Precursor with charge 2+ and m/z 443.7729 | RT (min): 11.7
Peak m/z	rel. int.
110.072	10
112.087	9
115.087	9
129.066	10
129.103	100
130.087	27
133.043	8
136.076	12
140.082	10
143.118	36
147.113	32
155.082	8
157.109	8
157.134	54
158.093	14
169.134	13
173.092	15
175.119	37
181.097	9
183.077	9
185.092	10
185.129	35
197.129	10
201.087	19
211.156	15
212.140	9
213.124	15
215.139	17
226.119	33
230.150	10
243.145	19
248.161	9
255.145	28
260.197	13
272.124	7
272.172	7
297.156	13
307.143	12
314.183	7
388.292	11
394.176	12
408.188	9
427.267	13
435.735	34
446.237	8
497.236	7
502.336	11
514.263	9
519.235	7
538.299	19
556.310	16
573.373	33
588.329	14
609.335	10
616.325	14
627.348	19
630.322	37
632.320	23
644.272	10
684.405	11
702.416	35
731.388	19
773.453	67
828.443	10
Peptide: IAEANKLK
Match probability: 0.99
PTMs: none | Calculated mass: 885.5284 Da | Protein's organism: Mus musculus | Precursor neutral mass: 885.531 Da
Interpreted peaks: y1 (147.113); y2 (260.197); y3 (388.292); y4 (502.336); y5 (573.373); y6 (702.416); y7 (773.453); b2 (185.129); b6 (627.348); y1-H2O (129.103); y1-NH3 (130.087); y6-H2O (684.405); b6-H2O (609.335); a2 (157.134); int. AEA (272.124); int. ANK (314.183); int. ANKL (427.267)

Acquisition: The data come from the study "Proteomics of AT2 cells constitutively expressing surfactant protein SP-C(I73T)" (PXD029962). Derived from Mus musculus. Protease: trypsin. The instrument in this experiment was Q Exactive HF; ions were fragmented by HCD.